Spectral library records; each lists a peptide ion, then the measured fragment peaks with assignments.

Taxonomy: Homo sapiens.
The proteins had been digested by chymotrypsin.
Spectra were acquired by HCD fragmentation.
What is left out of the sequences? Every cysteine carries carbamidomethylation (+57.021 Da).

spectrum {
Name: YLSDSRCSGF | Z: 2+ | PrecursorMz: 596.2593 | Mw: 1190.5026
mz	int	annotation
120.081	3	immonium F
129.103	1
136.076	49	immonium Y
159.077	1
161.093	4
166.087	5	y1
183.113	1	int LS-H2O
201.124	4	int LS
213.088	2
223.108	3	y2
229.119	4
249.099	1
249.161	65	a2
277.156	14	b2
286.141	1
312.157	1
313.115	2
364.188	2	b3
417.190	2
446.201	1	int SDSR
449.181	1	y8-H2O++
502.745	2
505.723	1	y9-H2O++
516.743	2
522.287	1
561.244	4
587.256	2	p-H2O++
626.274	2	y5
660.312	2
693.264	1
693.334	1
713.306	32	y6
721.329	6
722.349	1	b6
747.344	6
750.286	3
768.297	1
818.382	3
828.333	12	y7
897.355	4	y8-H2O
915.365	100	y8
925.350	2
933.409	19
946.512	1
962.435	4
969.412	1	b8
1010.439	2	y9-H2O
1026.434	3	b9
1028.449	13	y9
1032.478	6
1077.463	3
}
Match confidence: 99%

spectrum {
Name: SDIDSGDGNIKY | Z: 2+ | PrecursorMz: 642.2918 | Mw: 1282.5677
mz	int	annotation
120.081	5
129.103	30
136.076	7	immonium Y
157.061	13
165.055	4
166.087	6
173.129	4
175.072	17	a2
182.082	9	y1
199.072	10
201.124	13	int DI-CO
203.067	39	b2
217.082	5
229.119	18	int DI
242.187	5	int IK
270.109	6
270.145	4
288.156	4	a3
310.177	35	y2
316.151	13	b3
344.146	4	int DID
423.261	6	y3
431.154	4
431.178	10	b4
457.206	6
491.771	4
514.774	8
527.211	5
529.154	4
532.258	4	y10-H2O++
543.285	5
544.237	8
546.181	6
566.295	4
568.273	4
592.819	13
594.326	15	y5
626.400	6
628.355	5
659.265	18
677.375	6
681.322	6
709.353	6	y6
726.427	6
766.375	28	y7
770.454	4
772.349	4
787.359	4
810.364	11
837.404	5
853.407	63	y8
861.323	4	b9
950.423	12	y9-H2O
951.414	7	y9-NH3
968.433	100	y9
974.408	7	b10
982.533	8
987.359	4
995.445	13
1028.539	4
1039.464	4
1066.481	5
1081.518	20	y10
1184.629	17
}
Match confidence: 99%

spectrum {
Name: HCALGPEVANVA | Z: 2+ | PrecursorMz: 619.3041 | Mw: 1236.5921
mz	int	annotation
129.102	7
133.043	12	immonium C(cam)
171.113	4	y2-H2O
178.315	4
186.088	13	int AN
186.124	11	int NV-CO
189.124	12	y2
214.119	10	int NV
216.098	6
216.135	3
227.103	6	int PE
232.075	8	int CA
233.059	7
240.135	6
245.186	4
250.086	31
273.120	4
284.125	3	int GPE
285.156	14	y3-H2O
298.098	11	b2
318.651	5	b6++
326.172	3	int PEV
327.203	3
351.124	4	b3-H2O
355.198	6
357.178	4	y4-NH3
369.135	7	b3
369.175	3
383.172	26	b7++
409.703	3
418.709	8
432.706	52	b8++
454.227	6	a4
456.246	4	y5-NH3
468.225	18	b9++
482.219	20	b4
511.250	4	a5
525.247	4	b10++
539.241	22	b5
574.781	27	b11++
604.277	10
616.240	4
634.251	3
665.388	9
667.342	3
705.325	4
737.341	3	a7
765.336	100	b7
779.341	3
836.410	9	a8
846.394	5	b8-H2O
864.405	48	b8
871.364	3
872.350	3
889.374	5
917.431	3	b9-H2O
935.442	36	b9
970.431	4
988.442	4
994.468	18
1021.490	5	a10
1032.461	3	b10-NH3
1049.485	68	b10
1107.552	4
}
Match confidence: 99%